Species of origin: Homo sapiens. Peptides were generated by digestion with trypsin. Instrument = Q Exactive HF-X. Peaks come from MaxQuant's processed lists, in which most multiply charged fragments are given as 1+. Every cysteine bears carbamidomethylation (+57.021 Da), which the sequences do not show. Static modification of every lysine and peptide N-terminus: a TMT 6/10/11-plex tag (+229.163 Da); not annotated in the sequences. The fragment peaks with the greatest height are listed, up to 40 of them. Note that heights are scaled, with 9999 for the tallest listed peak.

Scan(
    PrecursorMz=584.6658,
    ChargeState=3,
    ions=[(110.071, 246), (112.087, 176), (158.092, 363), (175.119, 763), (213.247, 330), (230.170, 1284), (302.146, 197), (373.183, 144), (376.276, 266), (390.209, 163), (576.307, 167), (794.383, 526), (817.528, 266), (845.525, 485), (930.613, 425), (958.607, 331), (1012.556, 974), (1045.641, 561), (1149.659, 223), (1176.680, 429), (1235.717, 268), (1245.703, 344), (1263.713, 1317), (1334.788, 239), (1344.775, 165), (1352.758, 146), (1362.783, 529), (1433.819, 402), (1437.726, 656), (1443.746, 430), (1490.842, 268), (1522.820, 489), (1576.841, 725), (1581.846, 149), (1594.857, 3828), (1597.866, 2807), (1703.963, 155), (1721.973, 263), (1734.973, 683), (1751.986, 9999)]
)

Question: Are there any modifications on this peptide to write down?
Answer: Nope.

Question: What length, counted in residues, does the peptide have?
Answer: Residues: 13.

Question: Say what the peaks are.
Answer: 175.12 -> y1+ | 390.21 -> y4+ | 576.31 -> y6+ | 794.38 -> y8+ | 845.53 -> b4+ | 958.61 -> b5+ | 1045.64 -> b6+ | 1176.68 -> b7+ | 1263.71 -> b8+ | 1362.78 -> b9+ | 1433.82 -> b10+ | 1490.84 -> b11+ | 158.09 -> y1-NH3+ | 302.15 -> y3-NH3+ | 373.18 -> y4-NH3+ | 1245.70 -> b8-H2O+ | 1344.78 -> b9-H2O+ | 817.53 -> a4+ | 930.61 -> a5+ | 1235.72 -> a8+ | 1334.79 -> a9+ | 1751.99 -> parent+ | 112.09 -> immonium R-NH3 | 230.17 -> cleaved tag

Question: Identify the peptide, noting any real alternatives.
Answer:
  GNKSISMSVAGSR 99%

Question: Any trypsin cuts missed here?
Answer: The missed-cleavage count is 1, with no cut after K3.

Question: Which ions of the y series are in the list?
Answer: y1, y4, y6 and y8.

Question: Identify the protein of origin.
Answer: Keratin, type II cytoskeletal 4 (KRT4, P19013), residues 57 to 69.